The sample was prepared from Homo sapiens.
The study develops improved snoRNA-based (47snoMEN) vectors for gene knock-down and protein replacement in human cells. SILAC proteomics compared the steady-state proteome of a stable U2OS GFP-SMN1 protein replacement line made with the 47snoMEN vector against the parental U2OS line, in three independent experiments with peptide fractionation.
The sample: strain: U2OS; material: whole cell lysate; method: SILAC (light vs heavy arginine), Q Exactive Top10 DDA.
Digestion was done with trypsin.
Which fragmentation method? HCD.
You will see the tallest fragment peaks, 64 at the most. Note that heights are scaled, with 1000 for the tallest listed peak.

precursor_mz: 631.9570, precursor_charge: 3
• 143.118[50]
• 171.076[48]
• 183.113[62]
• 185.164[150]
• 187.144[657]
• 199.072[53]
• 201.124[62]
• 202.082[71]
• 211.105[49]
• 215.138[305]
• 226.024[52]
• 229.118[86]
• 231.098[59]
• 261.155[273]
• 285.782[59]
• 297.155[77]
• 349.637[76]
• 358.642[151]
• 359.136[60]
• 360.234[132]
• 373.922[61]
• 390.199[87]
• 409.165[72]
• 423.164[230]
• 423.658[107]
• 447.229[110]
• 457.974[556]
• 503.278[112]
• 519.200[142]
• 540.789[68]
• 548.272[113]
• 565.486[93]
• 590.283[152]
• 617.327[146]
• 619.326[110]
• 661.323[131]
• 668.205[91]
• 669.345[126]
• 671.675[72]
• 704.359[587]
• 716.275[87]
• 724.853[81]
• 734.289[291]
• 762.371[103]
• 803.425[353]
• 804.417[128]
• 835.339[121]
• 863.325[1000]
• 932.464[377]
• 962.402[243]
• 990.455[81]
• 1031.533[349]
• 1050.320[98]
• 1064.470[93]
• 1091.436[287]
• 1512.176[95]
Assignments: 201.124 is internal EV-CO, 202.082 is internal SN, 229.118 is internal EV, 231.098 is internal TE, 261.155 is y2, 358.642 is b6-H2O(2+), 359.136 is b6-NH3(2+), 390.199 is y3, 423.164 is b7-H2O(2+), 423.658 is b7-NH3(2+), 503.278 is y4, 519.200 is b4, 617.327 is y5, 704.359 is y6, 716.275 is b6-H2O, 734.289 is b6, 803.425 is y7, 835.339 is a7, 863.325 is b7, 932.464 is y8, 962.402 is b8, 1031.533 is y9, 1091.436 is b9
Best match: RC[Carbamidomethyl]SDNTEVEVSNLENK (very strong)
Mods: carbamidomethylation on C2
Precursor error: -2.2 ppm
Protein's organism: Homo sapiens
Measured neutral mass: 1892.849 Da
Residues the ladder does not order: R1-D4, N5-T6, N15-K16